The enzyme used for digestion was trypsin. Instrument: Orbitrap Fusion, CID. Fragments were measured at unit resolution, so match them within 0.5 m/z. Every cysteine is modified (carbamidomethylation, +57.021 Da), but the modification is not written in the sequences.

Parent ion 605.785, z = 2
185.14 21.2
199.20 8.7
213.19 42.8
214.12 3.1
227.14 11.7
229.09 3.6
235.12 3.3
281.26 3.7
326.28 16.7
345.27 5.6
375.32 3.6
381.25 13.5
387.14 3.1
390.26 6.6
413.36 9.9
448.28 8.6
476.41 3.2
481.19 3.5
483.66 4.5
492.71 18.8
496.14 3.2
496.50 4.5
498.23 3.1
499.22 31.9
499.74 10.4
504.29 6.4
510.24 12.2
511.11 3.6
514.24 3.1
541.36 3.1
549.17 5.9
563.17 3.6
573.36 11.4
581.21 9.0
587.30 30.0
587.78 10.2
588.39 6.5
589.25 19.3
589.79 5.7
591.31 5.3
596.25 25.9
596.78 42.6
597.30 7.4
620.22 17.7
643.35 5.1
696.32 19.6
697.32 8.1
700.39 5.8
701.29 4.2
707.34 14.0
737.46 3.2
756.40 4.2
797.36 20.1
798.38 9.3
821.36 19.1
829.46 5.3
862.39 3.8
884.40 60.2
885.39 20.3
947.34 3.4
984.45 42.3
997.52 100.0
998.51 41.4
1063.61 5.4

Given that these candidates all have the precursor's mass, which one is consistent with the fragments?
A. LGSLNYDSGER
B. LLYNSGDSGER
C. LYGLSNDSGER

Candidate B, LLYNSGDSGER. Matching the b and y ions to the spectrum gives 3 for A, 12 for B and 3 for C.

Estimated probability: 99%
Assigned peaks: 448.28 y4, 563.17 y5 +D, 620.22 y6 +G, 707.34 y7 +S, 821.36 y8 +N, 984.45 y9 +Y, 492.71 y9^2, 227.14 b2 +LL, 390.26 b3 +Y, 504.29 b4 +N, 591.31 b5 +S, 573.36 b5-H2O, 199.20 a2, 476.41 a4, 596.78 precursor-H2O^2